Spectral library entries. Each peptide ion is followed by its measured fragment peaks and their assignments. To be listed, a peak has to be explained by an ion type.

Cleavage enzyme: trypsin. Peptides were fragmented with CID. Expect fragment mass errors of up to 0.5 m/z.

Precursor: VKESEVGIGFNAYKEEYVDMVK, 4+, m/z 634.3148
591.4 8 y5
652.6 10 y10(2+)
672.4 8 b6
688.1 18 y11(2+)
727.1 32 y19(3+)
729.5 14 b7
735.9 40 y12-18(2+)
745.1 36 y12(2+)
754.5 11 y6
818.7 27 y13(2+)
842.5 10 b8
847.1 100 y14(2+)
890.9 6 b16(2+)
899.5 7 b9
903.8 9 y15(2+)
932.4 18 y16(2+)
P(correct): 99%